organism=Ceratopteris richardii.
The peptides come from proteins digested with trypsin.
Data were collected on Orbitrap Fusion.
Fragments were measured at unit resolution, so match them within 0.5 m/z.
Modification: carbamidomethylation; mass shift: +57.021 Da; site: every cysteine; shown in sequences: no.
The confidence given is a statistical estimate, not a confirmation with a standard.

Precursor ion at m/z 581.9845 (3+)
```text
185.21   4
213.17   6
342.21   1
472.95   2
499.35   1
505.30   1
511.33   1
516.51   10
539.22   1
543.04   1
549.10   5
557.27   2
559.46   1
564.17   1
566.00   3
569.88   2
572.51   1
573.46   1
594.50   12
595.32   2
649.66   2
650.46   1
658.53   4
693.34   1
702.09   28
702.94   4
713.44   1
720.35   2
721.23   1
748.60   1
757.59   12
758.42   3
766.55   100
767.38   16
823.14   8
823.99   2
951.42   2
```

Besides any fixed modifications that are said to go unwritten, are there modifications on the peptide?
No, nothing to report.

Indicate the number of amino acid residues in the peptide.
Residues: 16.

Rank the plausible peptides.
VLESQGVSFTHALISR
ID confidence: confident
Runners-up: n/a

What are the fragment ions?
185.21 a(2) | 213.17 b(2) | 472.95 y(8)^2 | 516.51 y(9)^2 | 549.10 y(15)^3 | 557.27 b(5) | 566.00 y(10)^2 | 594.50 y(11)^2 | 658.53 y(12)^2 | 702.09 y(13)^2 | 757.59 y(14)-H2O^2 | 766.55 y(14)^2 | 823.14 y(15)^2

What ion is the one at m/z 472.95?
m/z 472.95 corresponds to y(8)^2, i.e. the last 8 residues (FTHALISR), charge 2+.